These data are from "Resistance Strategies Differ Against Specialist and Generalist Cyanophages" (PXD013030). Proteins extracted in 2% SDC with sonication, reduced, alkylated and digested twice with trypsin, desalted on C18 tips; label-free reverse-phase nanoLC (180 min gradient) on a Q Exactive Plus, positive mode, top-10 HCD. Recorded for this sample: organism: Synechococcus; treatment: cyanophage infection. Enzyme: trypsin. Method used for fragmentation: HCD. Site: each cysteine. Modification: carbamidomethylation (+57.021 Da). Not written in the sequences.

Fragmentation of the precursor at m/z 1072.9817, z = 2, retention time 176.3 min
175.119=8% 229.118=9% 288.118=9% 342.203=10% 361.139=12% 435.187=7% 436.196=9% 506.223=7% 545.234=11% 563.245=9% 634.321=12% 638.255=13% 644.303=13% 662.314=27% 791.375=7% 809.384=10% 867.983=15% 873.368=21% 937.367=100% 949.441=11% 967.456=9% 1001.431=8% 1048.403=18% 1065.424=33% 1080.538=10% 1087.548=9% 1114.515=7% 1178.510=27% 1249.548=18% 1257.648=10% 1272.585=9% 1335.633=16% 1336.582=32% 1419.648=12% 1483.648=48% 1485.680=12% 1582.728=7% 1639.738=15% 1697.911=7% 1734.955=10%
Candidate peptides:
* TGEFAGVFSAIQPSDSDM[+15.9949]GGR [99%]
Formula: C90H137N25O34S; Theoretical neutral mass: 2143.9480 Da; Precursor mass error: +0.4 ppm; Neutral mass: 2143.949 Da
Marked peaks: [(937.367, "y9"), (1483.648, "y14"), (1065.424, "y10"), (1336.582, "y13"), (1178.510, "y11"), (662.314, "b7"), (873.368, "y9-CH4SO"), (1048.403, "y10-NH3"), (1249.548, "y12"), (1639.738, "y16"), (638.255, "y6"), (644.303, "b7-H2O"), (634.321, "a7"), (1419.648, "y14-CH4SO"), (949.441, "b10-H2O"), (545.234, "b6-H2O"), (809.384, "b8"), (1080.538, "b11"), (436.196, "y4"), (563.245, "b6"), (288.118, "b3"), (1272.585, "y13-CH4SO"), (967.456, "b10"), (175.119, "y1"), (1001.431, "y10-CH4SO"), (791.375, "b8-H2O"), (1114.515, "y11-CH4SO"), (506.223, "b5"), (435.187, "b4"), (1582.728, "y15")]